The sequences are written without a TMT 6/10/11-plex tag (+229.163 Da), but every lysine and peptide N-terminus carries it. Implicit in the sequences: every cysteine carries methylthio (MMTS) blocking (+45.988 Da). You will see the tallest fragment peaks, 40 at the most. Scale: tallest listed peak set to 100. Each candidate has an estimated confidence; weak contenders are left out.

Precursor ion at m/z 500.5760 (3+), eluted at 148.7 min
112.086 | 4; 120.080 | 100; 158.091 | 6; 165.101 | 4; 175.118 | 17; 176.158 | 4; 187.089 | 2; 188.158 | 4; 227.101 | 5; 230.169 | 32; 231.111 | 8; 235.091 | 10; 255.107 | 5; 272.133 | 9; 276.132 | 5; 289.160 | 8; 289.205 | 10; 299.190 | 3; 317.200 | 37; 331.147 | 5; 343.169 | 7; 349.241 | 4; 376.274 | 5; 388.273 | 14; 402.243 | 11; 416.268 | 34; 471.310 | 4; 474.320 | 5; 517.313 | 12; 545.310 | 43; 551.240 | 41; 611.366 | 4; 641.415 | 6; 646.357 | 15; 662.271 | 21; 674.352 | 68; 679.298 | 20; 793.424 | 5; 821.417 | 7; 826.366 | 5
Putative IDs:
#1 SVEEFQCLNR, probability 0.99
Modifications: only the fixed ones
Molecular formula: C60[13C]4H103N16[15N]O20S2
Calculated monoisotopic mass: 1498.7111 Da
Error: -3.3 ppm
Share of listed intensity explained: 86%
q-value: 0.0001
Measured neutral mass: 1498.706 Da
Stretches of unproven order: none
Peaks accounted for: Imm-R-NH3 at 112.086; Imm-F at 120.080; y1-NH3 at 158.091; y1 at 175.118; cleaved tag at 230.169; y2-NH3 at 272.133; FQ internal at 276.132; y2 at 289.160; a1 at 289.205; b1 at 317.200; a2 at 388.273; y3 at 402.243; b2 at 416.268; a3 at 517.313; b3 at 545.310; y4 at 551.240; a4 at 646.357; y5-NH3 at 662.271; b4 at 674.352; y5 at 679.298; a5 at 793.424; b5 at 821.417; y6 at 826.366

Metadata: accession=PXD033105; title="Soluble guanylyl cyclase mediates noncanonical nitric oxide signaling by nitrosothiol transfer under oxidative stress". Species in the dataset: Mus musculus and Rattus norvegicus. The peptides come from proteins digested with trypsin. The data come from Q Exactive HF.